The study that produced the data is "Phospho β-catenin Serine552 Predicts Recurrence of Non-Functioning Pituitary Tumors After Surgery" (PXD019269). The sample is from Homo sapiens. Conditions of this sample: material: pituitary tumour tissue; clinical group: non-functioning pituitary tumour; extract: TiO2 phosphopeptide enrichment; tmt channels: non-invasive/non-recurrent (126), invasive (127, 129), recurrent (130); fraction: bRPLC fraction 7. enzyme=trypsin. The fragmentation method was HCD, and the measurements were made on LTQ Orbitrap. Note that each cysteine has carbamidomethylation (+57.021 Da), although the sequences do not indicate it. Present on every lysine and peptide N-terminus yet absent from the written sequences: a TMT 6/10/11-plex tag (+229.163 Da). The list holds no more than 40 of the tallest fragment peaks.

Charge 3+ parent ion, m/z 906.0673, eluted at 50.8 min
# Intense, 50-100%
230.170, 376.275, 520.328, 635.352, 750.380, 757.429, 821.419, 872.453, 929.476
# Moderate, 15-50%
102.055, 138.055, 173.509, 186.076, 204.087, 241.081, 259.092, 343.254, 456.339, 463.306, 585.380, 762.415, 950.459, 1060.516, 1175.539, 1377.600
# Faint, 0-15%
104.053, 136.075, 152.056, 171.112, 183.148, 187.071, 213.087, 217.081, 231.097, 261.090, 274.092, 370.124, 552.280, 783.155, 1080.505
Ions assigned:
y1 +K 376.275
y2 +S 463.306
y3 +G 520.328
y4 +D 635.352
y5 +D 750.380
y6 +A 821.419
y7 +E 950.459
b1 +I 343.254
b2 +L 456.339
b3 +E 585.380
b5 +GD 757.429
b6 +N(deam) 872.453
b7 +G 929.476
b8 +M 1060.516
b9 +D 1175.539
b11 +SD 1377.600
int EG 187.071
int EE-CO 231.097
int EE-H2O 241.081
int EE 259.092
int ME 261.090
Imm-E 102.055
Imm-M 104.053
cleaved tag 230.170
Candidate: ILEGDN(deam)GMDSDMEEEADDGSK, probability 0.99
PTMs: deamidation on N6; Chemical formula: C103[13C]8H176N24[15N]2O48S2; Backbone bonds with an ion: 16 of 20; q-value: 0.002; Organism: Homo sapiens; Neutral mass: 2715.180 Da; Stretches of unproven order: G4-D5, S10-D11, M12-E14